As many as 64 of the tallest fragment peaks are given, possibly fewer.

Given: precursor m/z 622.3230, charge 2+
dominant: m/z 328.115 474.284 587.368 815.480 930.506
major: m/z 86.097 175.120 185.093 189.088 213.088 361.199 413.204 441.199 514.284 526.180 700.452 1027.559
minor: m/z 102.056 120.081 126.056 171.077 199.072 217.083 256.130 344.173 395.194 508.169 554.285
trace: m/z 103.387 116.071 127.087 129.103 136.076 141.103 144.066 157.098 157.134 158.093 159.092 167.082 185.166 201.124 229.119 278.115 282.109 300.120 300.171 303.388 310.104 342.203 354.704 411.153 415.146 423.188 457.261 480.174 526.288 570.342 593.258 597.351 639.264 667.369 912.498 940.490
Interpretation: ESPDDIIIWR (prob. 0.99)
PTMs: none
Chemical formula: C56H86N14O18
Mass error: +5.6 ppm
Intensity explained: 85%
Bond coverage: 8 of 9
Precursor neutral mass: 1242.631 Da
Residues the ladder does not order: E1-S2
Assigned peaks: y1 (175.120), y2 (361.199), y3 (474.284), y4 (587.368), y5 (700.452), y6 (815.480), y7 (930.506), y8 (1027.559), y8²⁺ (514.284), b2 (217.083), y1-NH3 (158.093), y2-NH3 (344.173), y3-NH3 (457.261), y4-NH3 (570.342), y7-H2O (912.498), b2-H2O (199.072), b4-H2O (411.153), b5-H2O (526.180), b6-H2O (639.264), a1 (102.056), a2 (189.088), SP-CO internal (157.098), SP-H2O internal (167.082), SP internal (185.093), DI-CO internal (201.124), PD internal (213.088), DI internal (229.119), SPD-H2O internal (282.109), SPD internal (300.120), IW internal (300.171), PDD internal (328.115), DII internal (342.203), SPDD internal (415.146), PDDI internal (441.199), PDDII internal (554.285), PDDIII internal (667.369), imm. L/I (86.097), imm. W (159.092)

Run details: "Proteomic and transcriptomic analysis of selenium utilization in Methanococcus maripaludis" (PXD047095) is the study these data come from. The sample was sourced from Methanococcus maripaludis. The study asks which genes and proteins of the methanogenic archaeon Methanococcus maripaludis respond to selenium supply. Five replicate cultures grown with selenite (culture 0) were serially passaged eight times in selenium-free medium (cultures 1 to 8), and the proteome and transcriptome of selenium-adequate and selenium-depleted cells were compared. Selenium sources and putative transporter mutants were further tested with a reporter strain. Sample details: strain: JJ (DSM 2067); genome: CP026606; material: cells; medium: McSe medium. enzyme=trypsin. Acquisition details: instrument Q Exactive, fragmentation HCD.